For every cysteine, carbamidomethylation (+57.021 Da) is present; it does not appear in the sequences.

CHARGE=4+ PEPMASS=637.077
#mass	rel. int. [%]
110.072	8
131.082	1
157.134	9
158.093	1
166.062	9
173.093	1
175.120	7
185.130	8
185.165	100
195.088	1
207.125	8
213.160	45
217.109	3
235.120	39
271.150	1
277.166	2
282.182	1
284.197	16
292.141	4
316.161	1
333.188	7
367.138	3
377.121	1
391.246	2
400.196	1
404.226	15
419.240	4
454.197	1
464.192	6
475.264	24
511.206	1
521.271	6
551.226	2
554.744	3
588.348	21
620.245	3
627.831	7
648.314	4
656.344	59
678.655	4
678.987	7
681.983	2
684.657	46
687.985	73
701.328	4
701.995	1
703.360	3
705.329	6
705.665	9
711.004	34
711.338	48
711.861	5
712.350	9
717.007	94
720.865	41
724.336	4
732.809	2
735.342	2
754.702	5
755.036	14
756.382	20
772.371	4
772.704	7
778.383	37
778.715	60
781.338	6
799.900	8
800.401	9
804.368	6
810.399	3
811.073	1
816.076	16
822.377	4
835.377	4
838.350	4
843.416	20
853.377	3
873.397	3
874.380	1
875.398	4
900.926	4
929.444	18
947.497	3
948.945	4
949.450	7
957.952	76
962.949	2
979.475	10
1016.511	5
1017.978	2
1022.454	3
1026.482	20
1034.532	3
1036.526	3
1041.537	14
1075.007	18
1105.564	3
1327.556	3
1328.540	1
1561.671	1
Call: VLALPHGGN[+0.9840]SSAEGGRPGPSDIAASAR (99%)
PTMs: deamidation on N9
Monoisotopic mass: 2544.2681 Da
Backbone bonds with an ion: 20 of 26
Protein match: Leucine-rich repeat and fibronectin type-III domain-containing protein 4 (LRFN4, Q6PJG9)
Order taken from the database: G15-R16, P17-D21, S25-A26
Peak labels: 110.072 [immonium H], 157.134 [internal-LA-CO], 158.093 [y1-NH3], 175.120 [y1], 185.130 [internal-LA], 185.165 [a2], 195.088 [internal-HG], 207.125 [internal-PH-CO], 213.160 [b2], 235.120 [internal-PH], 271.150 [internal-GGR], 282.182 [internal-ALP], 284.197 [b3], 292.141 [internal-PHG], 316.161 [y3-NH3], 333.188 [y3], 367.138 [internal-HGGN[+0.9840]], 400.196 [internal-EGGR], 404.226 [y4], 419.240 [internal-ALPH], 454.197 [internal-PGPSD], 464.192 [internal-PHGGN[+0.9840]], 475.264 [y5], 521.271 [y11^2], 551.226 [internal-PHGGN[+0.9840]S], 588.348 [y6], 627.831 [y13^2], 656.344 [y14^2], 684.657 [y22^3], 711.861 [y15-H2O^2], 712.350 [y15-NH3^2], 717.007 [y23^3], 720.865 [y15^2], 754.702 [y24^3], 756.382 [y16^2], 778.383 [y25^3], 778.715 [y25^3+i], 799.900 [y17^2], 800.401 [y17^2+i], 816.076 [y26^3], 843.416 [y18^2], 900.926 [y19^2], 929.444 [y20^2], 947.497 [b10], 948.945 [y21-H2O^2], 949.450 [y21-H2O^2+i], 957.952 [y21^2], 979.475 [b21^2], 1016.511 [b11-H2O], 1026.482 [y22^2], 1034.532 [b11], 1041.537 [y11], 1075.007 [y23^2], 1105.564 [b12]

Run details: Organism of origin: Homo sapiens. Proteins were proteolysed with trypsin. Precursors were fragmented using HCD.